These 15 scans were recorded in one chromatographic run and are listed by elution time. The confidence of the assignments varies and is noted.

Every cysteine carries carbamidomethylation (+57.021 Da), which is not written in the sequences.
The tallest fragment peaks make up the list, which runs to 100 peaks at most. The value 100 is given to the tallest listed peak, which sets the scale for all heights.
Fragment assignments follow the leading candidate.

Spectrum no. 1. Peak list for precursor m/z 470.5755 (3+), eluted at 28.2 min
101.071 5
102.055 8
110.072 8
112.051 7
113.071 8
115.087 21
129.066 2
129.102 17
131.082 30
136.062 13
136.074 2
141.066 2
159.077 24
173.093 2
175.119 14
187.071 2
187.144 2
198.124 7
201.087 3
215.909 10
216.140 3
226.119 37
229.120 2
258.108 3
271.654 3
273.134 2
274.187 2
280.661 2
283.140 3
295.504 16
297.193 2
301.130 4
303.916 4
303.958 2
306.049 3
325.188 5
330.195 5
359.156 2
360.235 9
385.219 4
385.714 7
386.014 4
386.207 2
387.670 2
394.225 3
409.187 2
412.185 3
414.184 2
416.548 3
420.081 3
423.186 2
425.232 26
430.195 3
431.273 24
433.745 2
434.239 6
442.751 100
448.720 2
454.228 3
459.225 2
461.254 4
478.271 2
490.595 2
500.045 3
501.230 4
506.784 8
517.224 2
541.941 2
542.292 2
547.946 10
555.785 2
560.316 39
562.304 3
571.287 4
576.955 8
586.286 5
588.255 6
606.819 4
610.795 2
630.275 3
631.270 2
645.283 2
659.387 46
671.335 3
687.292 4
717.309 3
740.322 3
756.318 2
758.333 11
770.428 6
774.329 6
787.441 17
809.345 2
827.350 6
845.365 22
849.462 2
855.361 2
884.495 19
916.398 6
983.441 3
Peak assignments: none
Rank 1: unidentified

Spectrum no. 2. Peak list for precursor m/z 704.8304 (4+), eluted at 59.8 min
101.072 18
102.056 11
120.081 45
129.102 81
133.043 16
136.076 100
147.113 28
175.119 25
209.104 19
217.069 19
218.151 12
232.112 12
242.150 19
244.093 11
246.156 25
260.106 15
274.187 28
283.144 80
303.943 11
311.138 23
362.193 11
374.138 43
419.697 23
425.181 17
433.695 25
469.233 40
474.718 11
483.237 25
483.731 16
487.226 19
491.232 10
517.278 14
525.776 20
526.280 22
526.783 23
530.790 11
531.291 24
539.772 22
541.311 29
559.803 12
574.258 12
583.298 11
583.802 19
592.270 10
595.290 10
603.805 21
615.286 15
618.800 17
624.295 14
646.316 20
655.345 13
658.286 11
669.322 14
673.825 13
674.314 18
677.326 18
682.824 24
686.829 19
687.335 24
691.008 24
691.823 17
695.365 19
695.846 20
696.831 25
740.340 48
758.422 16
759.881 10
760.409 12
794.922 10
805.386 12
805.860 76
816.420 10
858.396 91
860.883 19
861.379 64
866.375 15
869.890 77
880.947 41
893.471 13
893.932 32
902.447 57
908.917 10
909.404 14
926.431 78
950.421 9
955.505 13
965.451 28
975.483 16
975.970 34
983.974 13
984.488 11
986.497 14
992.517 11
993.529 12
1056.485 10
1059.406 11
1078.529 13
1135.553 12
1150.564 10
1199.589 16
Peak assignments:
101.072	immonium Q
102.056	immonium E
129.102	b2^2+
133.043	immonium C(cam)
136.076	immonium Y
175.119	y1
232.112	internal CV-CO
242.150	internal LQ
244.093	internal DQ
260.106	internal CV
274.187	y2
425.181	b7-NH3^2+
433.695	b7^2+
474.718	b8-NH3^2+
517.278	y4
539.772	b9^2+
595.290	b10-NH3^2+
603.805	b10^2+
618.800	y10^2+
646.316	y5
669.322	b11^2+
673.825	y11-H2O^2+
674.314	y11-NH3^2+
682.824	y11^2+
740.340	y12^2+
805.860	y13^2+
858.396	y7
860.883	y14-H2O^2+
861.379	y14-NH3^2+
869.890	y14^2+
926.431	y15^2+
965.451	b8
975.970	y16^2+
986.497	y8
1078.529	b9
Rank 1: KKN(+0.98)GNYCVLQMDQSYKPDENEVR (confidence 80%) or KKNGN(+0.98)YCVLQMDQSYKPDENEVR (confidence 15%)
Same sequence; the site is what is uncertain.

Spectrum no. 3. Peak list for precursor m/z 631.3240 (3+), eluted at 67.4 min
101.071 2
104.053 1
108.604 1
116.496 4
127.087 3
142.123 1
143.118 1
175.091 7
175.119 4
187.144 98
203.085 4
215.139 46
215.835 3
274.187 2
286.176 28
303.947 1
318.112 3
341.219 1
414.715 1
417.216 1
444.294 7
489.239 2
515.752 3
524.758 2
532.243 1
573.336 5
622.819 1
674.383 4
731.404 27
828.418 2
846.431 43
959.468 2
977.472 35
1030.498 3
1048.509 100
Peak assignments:
104.053	immonium M
175.091	internal AM-CO
175.119	y1
187.144	internal TI-CO
203.085	internal AM
215.139	internal TI
274.187	y2
286.176	internal TIA
318.112	internal AMD
414.715	y8-H2O^2+
417.216	internal TIAM
444.294	y4
489.239	y9^2+
515.752	y10-H2O^2+
524.758	y10^2+
573.336	y5
622.819	y12-H2O^2+
674.383	y6
731.404	y7
828.418	y8-H2O
846.431	y8
959.468	y9-H2O
977.472	y9
1030.498	y10-H2O
1048.509	y10
Rank 1: GESTVRTIAMDGTEGLVR (confidence 99%)

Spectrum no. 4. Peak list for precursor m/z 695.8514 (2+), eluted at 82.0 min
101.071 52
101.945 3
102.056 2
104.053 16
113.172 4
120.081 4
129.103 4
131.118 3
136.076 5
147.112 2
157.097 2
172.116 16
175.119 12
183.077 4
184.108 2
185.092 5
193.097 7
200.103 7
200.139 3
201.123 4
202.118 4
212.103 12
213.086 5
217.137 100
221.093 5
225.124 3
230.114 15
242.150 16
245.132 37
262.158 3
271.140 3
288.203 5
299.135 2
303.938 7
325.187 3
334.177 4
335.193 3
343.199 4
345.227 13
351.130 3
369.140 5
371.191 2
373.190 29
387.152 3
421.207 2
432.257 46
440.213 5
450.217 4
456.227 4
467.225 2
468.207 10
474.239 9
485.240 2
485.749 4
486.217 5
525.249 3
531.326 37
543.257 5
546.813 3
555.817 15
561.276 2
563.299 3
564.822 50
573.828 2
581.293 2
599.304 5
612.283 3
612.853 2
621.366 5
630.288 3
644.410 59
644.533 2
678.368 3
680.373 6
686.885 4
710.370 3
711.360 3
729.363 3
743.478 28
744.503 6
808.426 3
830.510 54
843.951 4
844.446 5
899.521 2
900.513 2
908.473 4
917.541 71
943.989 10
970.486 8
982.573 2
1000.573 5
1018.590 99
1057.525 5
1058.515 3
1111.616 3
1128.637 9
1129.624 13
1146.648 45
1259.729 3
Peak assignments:
120.081	immonium F
129.103	y1-H2O
136.076	immonium Y
147.112	y1
193.097	a2
221.093	b2
334.177	b3
335.193	y3
421.207	b4
450.217	y4
485.749	y8^2+
563.299	y5
710.370	y6
970.486	y8
1057.525	y9
Rank 1: GYISPYFIN(+0.98)TSK (confidence 50%)

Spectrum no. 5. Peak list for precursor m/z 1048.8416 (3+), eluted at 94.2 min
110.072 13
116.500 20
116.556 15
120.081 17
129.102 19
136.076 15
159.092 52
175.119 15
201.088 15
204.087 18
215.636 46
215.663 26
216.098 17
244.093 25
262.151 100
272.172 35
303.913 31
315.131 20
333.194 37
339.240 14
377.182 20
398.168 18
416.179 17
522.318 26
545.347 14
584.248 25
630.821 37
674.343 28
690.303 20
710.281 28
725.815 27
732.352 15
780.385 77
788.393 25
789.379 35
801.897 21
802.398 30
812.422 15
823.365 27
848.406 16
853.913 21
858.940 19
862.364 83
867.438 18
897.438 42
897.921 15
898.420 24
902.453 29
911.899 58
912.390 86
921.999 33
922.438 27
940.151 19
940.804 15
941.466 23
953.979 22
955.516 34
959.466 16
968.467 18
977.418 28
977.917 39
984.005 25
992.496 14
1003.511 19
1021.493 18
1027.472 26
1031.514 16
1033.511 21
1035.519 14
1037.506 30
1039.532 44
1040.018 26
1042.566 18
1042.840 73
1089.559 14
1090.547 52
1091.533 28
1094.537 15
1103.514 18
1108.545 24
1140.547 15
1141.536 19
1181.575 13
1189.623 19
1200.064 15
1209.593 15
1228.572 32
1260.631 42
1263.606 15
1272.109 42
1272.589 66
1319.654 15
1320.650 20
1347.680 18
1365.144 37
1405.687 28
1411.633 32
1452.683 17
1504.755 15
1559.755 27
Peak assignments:
110.072	immonium H
175.119	y1
262.151	y2
377.182	y3
630.821	b10-NH3^2+
710.281	y6
801.897	b13-H2O^2+
802.398	b13-NH3^2+
823.365	y7
858.940	b14-NH3^2+
867.438	b14^2+
902.453	b15-NH3^2+
922.438	y8
959.466	b16-H2O^2+
968.467	b16^2+
1021.493	y9
1035.519	b8
1042.840	prec-H2O^3+
1103.514	b19-NH3^2+
1108.545	y10
1181.575	y21-NH3^2+
1209.593	y11
1260.631	b10-NH3
1405.687	b11
1411.633	y13
Rank 1: QIHEEEIRELQSQISDTSVVLSMDN(+0.98)SR (confidence 90%)

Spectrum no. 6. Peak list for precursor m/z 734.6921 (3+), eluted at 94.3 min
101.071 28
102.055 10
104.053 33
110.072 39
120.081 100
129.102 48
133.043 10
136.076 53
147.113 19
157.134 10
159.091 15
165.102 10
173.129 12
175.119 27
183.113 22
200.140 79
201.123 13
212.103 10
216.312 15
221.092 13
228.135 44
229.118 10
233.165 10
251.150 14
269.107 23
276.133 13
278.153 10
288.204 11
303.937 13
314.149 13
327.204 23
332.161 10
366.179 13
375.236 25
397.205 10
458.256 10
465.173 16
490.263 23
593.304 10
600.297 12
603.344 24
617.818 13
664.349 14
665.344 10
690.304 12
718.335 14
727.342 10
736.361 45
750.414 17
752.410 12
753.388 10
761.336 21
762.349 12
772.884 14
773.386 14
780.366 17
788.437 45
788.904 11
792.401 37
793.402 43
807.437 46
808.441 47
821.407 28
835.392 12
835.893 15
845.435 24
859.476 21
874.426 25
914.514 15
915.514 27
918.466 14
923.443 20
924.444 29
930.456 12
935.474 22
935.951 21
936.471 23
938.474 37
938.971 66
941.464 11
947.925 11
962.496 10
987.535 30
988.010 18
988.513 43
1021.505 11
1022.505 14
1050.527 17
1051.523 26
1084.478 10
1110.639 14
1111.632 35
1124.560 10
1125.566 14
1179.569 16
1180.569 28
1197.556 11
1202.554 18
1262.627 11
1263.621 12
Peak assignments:
101.071	immonium Q
102.055	immonium E
104.053	immonium M
110.072	immonium H
120.081	immonium F
175.119	y1
251.150	b2
288.204	y2
314.149	internal NAQ
366.179	b3
375.236	y3
490.263	y4
593.304	b5
603.344	y5
664.349	b6
750.414	y6
792.401	b7
793.402	b7 isotope
807.437	y7
808.441	y7 isotope
918.466	y16^2+
923.443	b8
924.444	b8 isotope
1022.505	b9
1050.527	y9
1051.523	y9 isotope
1179.569	y10
1180.569	y10 isotope
Rank 1: LHDINAQMVEDQGFLDSLR at M+1 (confidence 70%) or LHDINAQMVEDQ(+0.98)GFLDSLR (confidence 20%)
The extra dalton could be deamidation or an isotope peak.

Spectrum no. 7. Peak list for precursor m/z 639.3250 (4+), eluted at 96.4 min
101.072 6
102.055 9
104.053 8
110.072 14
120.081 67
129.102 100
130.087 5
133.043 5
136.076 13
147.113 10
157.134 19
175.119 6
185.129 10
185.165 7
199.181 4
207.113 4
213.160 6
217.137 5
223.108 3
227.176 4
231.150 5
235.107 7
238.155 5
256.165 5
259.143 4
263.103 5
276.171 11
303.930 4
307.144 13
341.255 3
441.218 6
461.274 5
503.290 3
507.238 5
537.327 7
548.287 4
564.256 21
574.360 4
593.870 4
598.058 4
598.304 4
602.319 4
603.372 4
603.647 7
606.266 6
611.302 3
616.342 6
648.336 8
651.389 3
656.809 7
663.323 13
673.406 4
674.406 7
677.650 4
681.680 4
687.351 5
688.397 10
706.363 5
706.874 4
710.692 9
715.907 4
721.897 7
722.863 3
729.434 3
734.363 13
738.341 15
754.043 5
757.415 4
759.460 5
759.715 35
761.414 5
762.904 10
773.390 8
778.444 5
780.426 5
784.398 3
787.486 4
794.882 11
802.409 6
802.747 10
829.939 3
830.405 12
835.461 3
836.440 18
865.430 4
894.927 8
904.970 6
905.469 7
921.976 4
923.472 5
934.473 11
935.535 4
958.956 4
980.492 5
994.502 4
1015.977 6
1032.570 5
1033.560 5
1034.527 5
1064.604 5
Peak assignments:
101.072	immonium Q
110.072	immonium H
120.081	immonium F
129.102	y1-H2O
130.087	y1-NH3
133.043	immonium C(cam)
136.076	immonium Y
147.113	y1
259.143	b2-NH3
276.171	b2
307.144	y2
441.218	b7^2+
548.287	y4
603.647	y14^3+
681.680	y16^3+
706.363	b11^2+
710.692	y17^3+
759.715	y18^3+
762.904	y12^2+
802.409	y19^3+
802.747	y19^3+ isotope
836.440	y13^2+
904.970	y14^2+
905.469	y14^2+ isotope
994.502	y8
Rank 1: FKFSSFHFLNRFPSVYLQCK at M+2 (confidence 90%)

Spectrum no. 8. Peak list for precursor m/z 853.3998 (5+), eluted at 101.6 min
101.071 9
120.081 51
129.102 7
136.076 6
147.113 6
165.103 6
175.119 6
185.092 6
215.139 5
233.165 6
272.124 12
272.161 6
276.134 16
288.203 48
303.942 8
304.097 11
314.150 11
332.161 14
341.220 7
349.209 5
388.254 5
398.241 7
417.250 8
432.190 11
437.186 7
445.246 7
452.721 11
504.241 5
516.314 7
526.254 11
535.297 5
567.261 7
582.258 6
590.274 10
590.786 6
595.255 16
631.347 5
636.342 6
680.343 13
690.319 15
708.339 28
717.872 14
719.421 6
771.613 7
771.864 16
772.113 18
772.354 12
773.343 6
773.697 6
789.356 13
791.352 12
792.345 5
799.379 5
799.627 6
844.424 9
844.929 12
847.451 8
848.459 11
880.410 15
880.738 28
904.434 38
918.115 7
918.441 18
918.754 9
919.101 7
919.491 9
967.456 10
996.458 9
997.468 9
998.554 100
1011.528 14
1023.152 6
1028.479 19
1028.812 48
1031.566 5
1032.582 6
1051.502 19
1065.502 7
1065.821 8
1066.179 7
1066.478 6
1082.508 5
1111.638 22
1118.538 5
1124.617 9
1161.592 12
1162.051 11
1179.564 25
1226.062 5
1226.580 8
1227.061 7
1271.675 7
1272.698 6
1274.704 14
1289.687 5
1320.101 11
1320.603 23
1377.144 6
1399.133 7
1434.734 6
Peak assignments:
101.071	immonium Q
120.081	immonium F
136.076	immonium Y
175.119	y1
272.124	b4-H2O^2+
288.203	y2
314.150	internal PSF-H2O
332.161	internal PSF
445.246	internal PSFI
452.721	b7^2+
516.314	y4
526.254	b8^2+
590.274	b9^2+
631.347	y5
773.343	b6-H2O
791.352	b6
880.738	y23^3+
904.434	b7
918.441	y24^3+
967.456	b25^3+
996.458	y26^3+
1028.812	b27^3+
1051.502	b8
1066.478	b28^3+
1118.538	y19^2+
1161.592	y9-H2O
1162.051	y20^2+
1179.564	b9
1226.580	y21^2+
1320.603	y23^2+
1377.144	y24^2+
Rank 1: FRCPETLFQPSFIGMESAGIHETTYN(-17.03)SIM(+15.99)KCDIDIR (confidence 25%)

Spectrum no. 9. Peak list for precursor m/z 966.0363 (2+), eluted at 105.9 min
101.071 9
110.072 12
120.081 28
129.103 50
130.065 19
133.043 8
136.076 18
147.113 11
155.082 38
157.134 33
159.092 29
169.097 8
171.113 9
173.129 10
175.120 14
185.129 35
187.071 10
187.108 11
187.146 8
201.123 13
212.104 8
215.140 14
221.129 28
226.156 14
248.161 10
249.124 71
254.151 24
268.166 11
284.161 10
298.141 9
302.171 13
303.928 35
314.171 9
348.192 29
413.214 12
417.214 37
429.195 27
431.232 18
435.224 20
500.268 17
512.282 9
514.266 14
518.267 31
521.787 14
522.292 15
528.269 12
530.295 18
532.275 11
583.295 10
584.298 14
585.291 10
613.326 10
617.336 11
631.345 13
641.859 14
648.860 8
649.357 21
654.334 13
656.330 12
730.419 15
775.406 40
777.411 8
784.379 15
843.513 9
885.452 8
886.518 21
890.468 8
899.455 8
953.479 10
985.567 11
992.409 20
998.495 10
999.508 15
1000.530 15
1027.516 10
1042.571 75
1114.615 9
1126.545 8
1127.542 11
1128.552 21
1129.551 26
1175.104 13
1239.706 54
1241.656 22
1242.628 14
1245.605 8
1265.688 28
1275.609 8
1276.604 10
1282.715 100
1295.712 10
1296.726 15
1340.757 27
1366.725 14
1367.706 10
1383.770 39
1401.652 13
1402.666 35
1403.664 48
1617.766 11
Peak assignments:
120.081	immonium F
175.120	y1
221.129	a2
249.124	b2
284.161	internal SIT-H2O
298.141	internal PAE
302.171	internal SIT
348.192	b3
417.214	b4-H2O
435.224	b4
518.267	y4
530.295	b5-H2O
617.336	y5
631.345	b6-H2O
641.859	y12^2+
649.357	b6
730.419	y6
886.518	y8
985.567	y9
1114.615	y10
1265.688	y12-NH3
1282.715	y12
1296.726	b13-H2O
1366.725	y13-NH3
1383.770	y13
Rank 1: TFVSITPAEVGVLVGK(+43.01)DR (confidence 90%)

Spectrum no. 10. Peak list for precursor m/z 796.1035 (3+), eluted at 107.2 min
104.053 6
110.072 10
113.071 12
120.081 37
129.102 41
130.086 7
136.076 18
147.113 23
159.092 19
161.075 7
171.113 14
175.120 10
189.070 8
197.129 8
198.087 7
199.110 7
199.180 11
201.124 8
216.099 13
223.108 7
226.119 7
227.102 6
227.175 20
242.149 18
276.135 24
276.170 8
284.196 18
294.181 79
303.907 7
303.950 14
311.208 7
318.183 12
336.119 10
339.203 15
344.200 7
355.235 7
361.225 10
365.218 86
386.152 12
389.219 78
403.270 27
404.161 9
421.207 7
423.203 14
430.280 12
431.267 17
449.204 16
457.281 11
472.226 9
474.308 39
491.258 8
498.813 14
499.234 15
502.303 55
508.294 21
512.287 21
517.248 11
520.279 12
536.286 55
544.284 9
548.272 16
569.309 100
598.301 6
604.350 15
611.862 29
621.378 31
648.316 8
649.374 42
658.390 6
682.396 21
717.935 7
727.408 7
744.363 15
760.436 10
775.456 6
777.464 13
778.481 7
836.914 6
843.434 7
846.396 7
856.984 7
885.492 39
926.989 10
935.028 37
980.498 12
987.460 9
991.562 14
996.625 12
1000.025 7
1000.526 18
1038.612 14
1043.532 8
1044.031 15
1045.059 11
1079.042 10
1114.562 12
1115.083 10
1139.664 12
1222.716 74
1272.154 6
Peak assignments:
104.053	immonium M
136.076	immonium Y
161.075	a2
175.120	y1
189.070	b2
336.119	internal GYD
386.152	b4-H2O
404.161	b4
430.280	y4
449.204	internal GYDL
498.813	y9^2+
499.234	b5-H2O
517.248	b5
598.301	b6-H2O
611.862	y11^2+
658.390	y6
717.935	y13^2+
775.456	y14^2+
856.984	y15^2+
885.492	y16^2+
935.028	y17^2+
991.562	y18^2+
996.625	y9
1222.716	y11
Rank 1: GMNTLVGYDLVPEPKIIDAALR at M+1 (confidence 99%)

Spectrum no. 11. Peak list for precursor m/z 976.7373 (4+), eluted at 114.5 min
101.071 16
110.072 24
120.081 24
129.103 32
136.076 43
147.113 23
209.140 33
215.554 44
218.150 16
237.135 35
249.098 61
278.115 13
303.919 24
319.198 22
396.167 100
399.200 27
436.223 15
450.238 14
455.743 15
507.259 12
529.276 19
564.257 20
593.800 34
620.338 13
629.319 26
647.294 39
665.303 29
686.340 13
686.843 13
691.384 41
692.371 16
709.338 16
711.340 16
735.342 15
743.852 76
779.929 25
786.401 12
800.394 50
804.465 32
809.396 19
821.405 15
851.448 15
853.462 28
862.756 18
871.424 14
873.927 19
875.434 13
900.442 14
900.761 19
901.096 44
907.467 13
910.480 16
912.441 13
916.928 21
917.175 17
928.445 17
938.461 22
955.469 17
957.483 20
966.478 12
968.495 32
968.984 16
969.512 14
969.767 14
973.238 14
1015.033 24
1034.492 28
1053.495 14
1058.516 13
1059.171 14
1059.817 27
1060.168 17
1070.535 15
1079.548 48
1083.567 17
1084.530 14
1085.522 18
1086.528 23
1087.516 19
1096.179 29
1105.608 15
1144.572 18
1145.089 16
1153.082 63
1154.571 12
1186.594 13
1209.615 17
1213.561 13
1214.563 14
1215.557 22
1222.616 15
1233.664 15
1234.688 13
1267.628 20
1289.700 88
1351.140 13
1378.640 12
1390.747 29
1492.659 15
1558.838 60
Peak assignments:
101.071	immonium Q
110.072	immonium H
120.081	immonium F
129.103	y1-H2O
136.076	immonium Y
147.113	y1
218.150	y2
399.200	b7^2+
436.223	y4
455.743	b8^2+
507.259	y5
529.276	b9^2+
593.800	b10^2+
620.338	y6
629.319	b11^2+
686.340	b12^2+
686.843	b12^2+ isotope
691.384	y7
735.342	b13-NH3^2+
743.852	b13^2+
800.394	b14^2+
804.465	y8
873.927	b15^2+
907.467	y17^2+
910.480	b8
938.461	b16^2+
1015.033	y19^2+
1070.535	y20-H2O^2+
1079.548	y20^2+
1144.572	y21-NH3^2+
1153.082	y21^2+
1186.594	b10
1209.615	y22^2+
1213.561	b21-H2O^2+
Rank 1: YGVKPHDIFEANDLFENTN(+0.98)HTQVQSTLLALASMAK (confidence 40%) or YGVKPHDIFEANDLFENTNHTQVQ(+0.98)STLLALASMAK (confidence 30%) or YGVKPHDIFEANDLFEN(+0.98)TNHTQVQSTLLALASMAK (confidence 15%) or YGVKPHDIFEANDLFENTNHTQ(+0.98)VQSTLLALASMAK (confidence 5%)
Same sequence; the site is what is uncertain.

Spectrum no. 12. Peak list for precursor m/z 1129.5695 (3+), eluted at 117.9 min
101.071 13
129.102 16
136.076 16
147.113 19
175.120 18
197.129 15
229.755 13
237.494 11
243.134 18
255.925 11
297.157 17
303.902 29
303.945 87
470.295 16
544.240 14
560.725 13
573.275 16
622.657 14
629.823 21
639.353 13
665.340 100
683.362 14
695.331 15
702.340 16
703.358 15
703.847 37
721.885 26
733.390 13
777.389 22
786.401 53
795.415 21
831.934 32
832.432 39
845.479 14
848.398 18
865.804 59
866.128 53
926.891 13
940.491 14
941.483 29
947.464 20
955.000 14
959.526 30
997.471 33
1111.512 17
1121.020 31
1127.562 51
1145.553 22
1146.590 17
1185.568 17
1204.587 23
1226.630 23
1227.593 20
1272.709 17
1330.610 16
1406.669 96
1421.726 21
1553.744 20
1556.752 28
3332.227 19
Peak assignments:
101.071	immonium Q
129.102	y1-H2O
136.076	immonium Y
147.113	y1
297.157	internal PAQ
573.275	b10^2+
629.823	b11^2+
665.340	b12^2+
695.331	y12-NH3^2+
703.847	y12^2+
721.885	b13^2+
777.389	y13^2+
786.401	b14^2+
848.398	y7
947.464	y8
1145.553	b10
1406.669	y12
1553.744	y13
Rank 1: TDTW(+31.99)PKDVGILALEVYFPAQYVDQTDLEK (confidence 35%)

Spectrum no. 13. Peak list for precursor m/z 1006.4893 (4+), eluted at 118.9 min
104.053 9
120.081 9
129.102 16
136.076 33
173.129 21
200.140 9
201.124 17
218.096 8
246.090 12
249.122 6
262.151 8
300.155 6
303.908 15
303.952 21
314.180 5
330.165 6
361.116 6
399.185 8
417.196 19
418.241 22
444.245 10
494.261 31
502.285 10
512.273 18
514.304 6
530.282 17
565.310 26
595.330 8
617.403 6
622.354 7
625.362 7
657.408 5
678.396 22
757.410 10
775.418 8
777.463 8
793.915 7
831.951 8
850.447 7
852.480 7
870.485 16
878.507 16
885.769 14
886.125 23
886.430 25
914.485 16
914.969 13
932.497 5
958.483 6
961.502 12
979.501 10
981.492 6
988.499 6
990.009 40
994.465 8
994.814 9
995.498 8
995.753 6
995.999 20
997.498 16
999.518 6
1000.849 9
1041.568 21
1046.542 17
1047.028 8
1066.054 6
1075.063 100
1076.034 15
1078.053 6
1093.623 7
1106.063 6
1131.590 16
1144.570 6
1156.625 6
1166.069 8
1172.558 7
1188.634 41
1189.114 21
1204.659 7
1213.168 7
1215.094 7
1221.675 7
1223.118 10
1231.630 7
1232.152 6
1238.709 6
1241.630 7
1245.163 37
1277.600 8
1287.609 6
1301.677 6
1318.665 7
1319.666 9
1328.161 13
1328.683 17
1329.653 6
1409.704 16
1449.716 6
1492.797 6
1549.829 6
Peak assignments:
104.053	immonium M
120.081	immonium F
136.076	immonium Y
200.140	b2
262.151	y2
314.180	b3
418.241	y4
565.310	y5
678.396	y6
777.463	y7
793.915	b15^2+
850.447	b16^2+
878.507	y8
914.485	b17^2+
995.999	b18^2+
1041.568	y9
1106.063	b20^2+
1204.659	y10
1277.600	b23-H2O^2+
1301.677	y11-NH3
1318.665	y11
1319.666	y11 isotope
1449.716	y12
Rank 1: AKNPWPNVDAHSGVLLQYYGMTEMNYYTVLFGVSR at M+2 (confidence 50%) or AKNPWPNVDAHSGVLLQYYGMTEMN(+0.98)YYTVLFGVSR at M+1 (confidence 40%)
The extra dalton could be deamidation or an isotope peak.

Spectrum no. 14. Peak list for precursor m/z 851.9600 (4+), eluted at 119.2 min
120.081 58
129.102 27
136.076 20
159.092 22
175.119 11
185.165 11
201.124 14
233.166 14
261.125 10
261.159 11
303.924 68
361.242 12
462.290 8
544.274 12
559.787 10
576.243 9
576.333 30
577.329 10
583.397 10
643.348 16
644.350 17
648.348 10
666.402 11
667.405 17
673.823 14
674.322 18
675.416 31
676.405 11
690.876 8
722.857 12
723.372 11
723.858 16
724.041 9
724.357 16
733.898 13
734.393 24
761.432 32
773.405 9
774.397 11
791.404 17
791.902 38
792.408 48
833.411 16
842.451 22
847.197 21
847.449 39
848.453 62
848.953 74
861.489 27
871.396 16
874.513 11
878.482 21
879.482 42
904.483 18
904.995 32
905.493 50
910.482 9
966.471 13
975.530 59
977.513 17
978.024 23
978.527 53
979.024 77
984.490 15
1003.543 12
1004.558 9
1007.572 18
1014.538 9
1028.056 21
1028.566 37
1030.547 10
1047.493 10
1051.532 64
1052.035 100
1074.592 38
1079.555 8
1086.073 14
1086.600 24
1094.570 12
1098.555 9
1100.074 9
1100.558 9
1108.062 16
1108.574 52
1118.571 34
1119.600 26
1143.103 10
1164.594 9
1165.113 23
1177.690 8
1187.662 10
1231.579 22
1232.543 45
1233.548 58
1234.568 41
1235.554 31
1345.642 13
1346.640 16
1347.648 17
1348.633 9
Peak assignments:
129.102	y1-H2O
136.076	immonium Y
159.092	immonium W
361.242	y3
462.290	y4
559.787	b9^2+
576.333	y5
648.348	b5
675.416	y6
761.432	b6
861.489	y7
874.513	b7
879.482	b16^2+
975.530	y8
1003.543	b8
1014.538	b27^3+
1051.532	b19^2+
1052.035	b19^2+ isotope
1074.592	y9
1086.073	y20^2+
1100.558	b9-H2O
1108.062	b20^2+
1118.571	b9
1164.594	b21^2+
1187.662	y10
Rank 1: RYTLNILEDIGGGQKVNDDIIVNWVNTTLK at M+3 (confidence 98%)

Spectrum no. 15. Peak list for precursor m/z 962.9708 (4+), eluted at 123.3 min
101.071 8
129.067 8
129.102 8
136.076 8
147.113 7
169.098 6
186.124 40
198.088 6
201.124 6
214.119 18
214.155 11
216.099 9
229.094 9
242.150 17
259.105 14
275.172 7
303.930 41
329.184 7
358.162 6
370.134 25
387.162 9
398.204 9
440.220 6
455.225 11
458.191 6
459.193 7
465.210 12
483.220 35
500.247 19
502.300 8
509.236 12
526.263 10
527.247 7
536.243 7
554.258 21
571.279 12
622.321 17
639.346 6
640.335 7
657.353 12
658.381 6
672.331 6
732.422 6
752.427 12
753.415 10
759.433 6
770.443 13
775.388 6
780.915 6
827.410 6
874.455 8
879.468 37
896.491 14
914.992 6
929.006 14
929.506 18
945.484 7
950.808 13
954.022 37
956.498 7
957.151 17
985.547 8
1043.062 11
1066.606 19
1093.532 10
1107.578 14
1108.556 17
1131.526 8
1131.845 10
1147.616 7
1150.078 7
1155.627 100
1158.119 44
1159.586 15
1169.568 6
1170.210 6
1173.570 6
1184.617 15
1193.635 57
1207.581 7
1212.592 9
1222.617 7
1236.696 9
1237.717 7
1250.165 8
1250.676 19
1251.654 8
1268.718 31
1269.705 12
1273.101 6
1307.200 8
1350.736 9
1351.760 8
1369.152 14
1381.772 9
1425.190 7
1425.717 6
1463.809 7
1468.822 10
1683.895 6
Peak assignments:
101.071	immonium Q
129.102	y1-H2O
136.076	immonium Y
147.113	y1
186.124	a2
214.119	b2
275.172	y2
458.191	b4
502.300	y4
571.279	b5
950.808	y25^3+
1093.532	y28^3+
1169.568	y30^3+
1173.570	y21^2+
1212.592	y31^3+
1369.152	y24^2+
1425.717	y25^2+
Rank 1: NVEDIELWLYEVEGHLASDDYGKDLTN(+0.98)VQNLQK (confidence 30%) or NVEDIELWLYEVEGHLASDDYGKDLTNVQNLQK at M+1 (confidence 20%) or NVEDIELWLYEVEGHLASDDYGKDLTNVQ(+0.98)NLQK (confidence 5%)

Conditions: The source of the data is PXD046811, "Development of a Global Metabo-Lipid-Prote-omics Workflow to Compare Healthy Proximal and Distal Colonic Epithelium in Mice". The material is from Mus musculus. Recorded for this sample: genotype: wild type; health: healthy. Digest: trypsin. The spectra come from Q Exactive HF-X, and fragmentation was by HCD.